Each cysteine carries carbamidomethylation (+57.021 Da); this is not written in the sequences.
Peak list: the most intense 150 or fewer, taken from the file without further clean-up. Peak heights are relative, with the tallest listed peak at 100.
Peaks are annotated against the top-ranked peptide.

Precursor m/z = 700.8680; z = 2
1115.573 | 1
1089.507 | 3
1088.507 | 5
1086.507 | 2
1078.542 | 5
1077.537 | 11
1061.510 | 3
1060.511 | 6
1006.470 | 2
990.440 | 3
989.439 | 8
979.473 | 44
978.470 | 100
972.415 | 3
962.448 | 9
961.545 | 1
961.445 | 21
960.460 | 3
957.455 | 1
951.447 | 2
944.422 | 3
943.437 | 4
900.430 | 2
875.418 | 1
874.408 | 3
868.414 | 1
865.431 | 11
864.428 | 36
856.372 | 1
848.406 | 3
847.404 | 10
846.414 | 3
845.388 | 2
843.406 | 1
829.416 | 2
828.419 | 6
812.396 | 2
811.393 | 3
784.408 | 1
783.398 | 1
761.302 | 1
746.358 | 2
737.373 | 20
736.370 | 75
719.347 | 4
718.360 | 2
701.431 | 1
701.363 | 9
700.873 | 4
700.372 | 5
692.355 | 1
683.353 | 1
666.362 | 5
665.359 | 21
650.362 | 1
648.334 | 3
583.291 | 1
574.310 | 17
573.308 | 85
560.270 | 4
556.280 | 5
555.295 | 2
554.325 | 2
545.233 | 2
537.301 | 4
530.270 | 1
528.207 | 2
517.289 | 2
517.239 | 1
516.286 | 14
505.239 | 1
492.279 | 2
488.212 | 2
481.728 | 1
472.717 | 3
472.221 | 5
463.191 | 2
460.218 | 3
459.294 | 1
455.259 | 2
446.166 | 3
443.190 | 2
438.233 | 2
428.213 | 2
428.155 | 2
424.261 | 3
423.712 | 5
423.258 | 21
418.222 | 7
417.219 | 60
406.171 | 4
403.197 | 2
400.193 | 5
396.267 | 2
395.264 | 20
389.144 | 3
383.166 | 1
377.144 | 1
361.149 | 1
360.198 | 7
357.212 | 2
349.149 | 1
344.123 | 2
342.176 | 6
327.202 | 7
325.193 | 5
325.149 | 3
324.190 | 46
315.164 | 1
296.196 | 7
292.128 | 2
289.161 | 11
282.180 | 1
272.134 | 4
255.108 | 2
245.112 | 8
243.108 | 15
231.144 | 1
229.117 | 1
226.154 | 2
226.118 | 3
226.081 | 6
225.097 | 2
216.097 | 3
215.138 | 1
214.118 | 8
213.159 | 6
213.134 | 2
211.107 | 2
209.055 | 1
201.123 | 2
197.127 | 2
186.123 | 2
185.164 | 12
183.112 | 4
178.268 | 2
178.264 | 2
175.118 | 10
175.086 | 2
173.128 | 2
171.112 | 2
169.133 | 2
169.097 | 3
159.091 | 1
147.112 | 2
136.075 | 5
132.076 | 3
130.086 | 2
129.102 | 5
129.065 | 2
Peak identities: y1 +R = 175.118 | y2 +N = 289.161 | y3 +A = 360.198 | y4 +G = 417.219 | y5 +V = 516.286 | y6 +G = 573.308 | y7 +Y = 736.370 | y8 +Q = 864.428 | y9 +N = 978.470 | y10 +V = 1077.537 | b2 +[-17.0265]-QV = 211.107 | b3 +L = 324.190 | b4 +V = 423.258 | b5 +N = 537.301 | b6 +Q = 665.359 | b7 +Y = 828.419 | y2-17 = 272.134 | y4-17 = 400.193 | y6-17 = 556.280 | y7-17 = 719.347 | y8-17 = 847.404 | y9-17 = 961.445 | y10-17 = 1060.511 | b6-17 = 648.334 | b7-17 = 811.393 | b8-17 = 868.414 | a2 = 183.112 | a3 = 296.196 | a4 = 395.264 | parent-17^2 = 692.355 | internal GA = 129.065 | internal VL-28 = 185.164 | internal VN-28 = 186.123 | internal VL = 213.159 | internal VN = 214.118 | internal NQ = 243.108 | internal QY = 292.128 | internal LVN = 327.202 | internal VNQ = 342.176 | internal QYG = 349.149 | internal NQY = 406.171 | internal LVNQ = 455.259 | internal NQYG = 463.191 | internal VNQY = 505.239 | Imm-Y = 136.075 | b3 iso1 = 325.193 | a4 iso1 = 396.267 | y4 iso1 = 418.222 | b4 iso1 = 424.261 | y5 iso1 = 517.289 | y6 iso1 = 574.310 | b6 iso1 = 666.362 | y7 iso1 = 737.373 | b7-17 iso1 = 812.396 | b7 iso1 = 829.416 | y8-17 iso1 = 848.406 | y8 iso1 = 865.431 | y9-17 iso1 = 962.448 | y9 iso1 = 979.473 | y10-17 iso1 = 1061.510 | y10 iso1 = 1078.542
Top hit: [-17.0265]-QVLVNQYGVGANR (firm)
Calculated monoisotopic mass: 1399.7208 Da
Mass error: +0.5 ppm
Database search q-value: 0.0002
Observed mass: 1399.721 Da
Order not shown by the fragments: Q1-V2

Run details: Protease: trypsin. Run on Orbitrap Fusion Lumos, fragmented with HCD.